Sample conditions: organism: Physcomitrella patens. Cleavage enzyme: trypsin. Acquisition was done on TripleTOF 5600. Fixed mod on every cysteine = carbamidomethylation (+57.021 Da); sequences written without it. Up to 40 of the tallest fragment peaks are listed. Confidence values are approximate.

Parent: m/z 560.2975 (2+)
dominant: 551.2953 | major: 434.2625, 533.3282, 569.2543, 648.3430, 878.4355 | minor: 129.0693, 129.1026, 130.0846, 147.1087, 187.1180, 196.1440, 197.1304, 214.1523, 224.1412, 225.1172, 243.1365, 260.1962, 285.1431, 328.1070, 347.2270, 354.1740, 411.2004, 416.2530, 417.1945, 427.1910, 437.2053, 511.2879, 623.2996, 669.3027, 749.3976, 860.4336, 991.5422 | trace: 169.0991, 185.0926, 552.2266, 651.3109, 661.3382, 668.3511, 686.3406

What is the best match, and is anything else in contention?
QLETDVSSLK, firm

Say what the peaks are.
y1-H2O: 129.1026
y1-NH3: 130.0846
a2: 214.1523
b2-H2O: 224.1412
y2: 260.1962
y3: 347.2270
y4-H2O: 416.2530
y4: 434.2625
y5: 533.3282
precursor-H2O²⁺: 551.2953
b5-H2O: 569.2543
b6-NH3: 669.3027
b6: 686.3406
y7: 749.3976
y8-H2O: 860.4336
y8: 878.4355
y9: 991.5422

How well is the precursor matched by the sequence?
Taking 560.2982 as the calculated m/z, the error equals -1.3 ppm.

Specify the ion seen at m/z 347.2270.
m/z 347.2270 is due to y3, that is, the last 3 residues (SLK), charge 1+.

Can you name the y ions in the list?
y2, y3, y4, y5, y7, y8 and y9.

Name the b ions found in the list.
b6.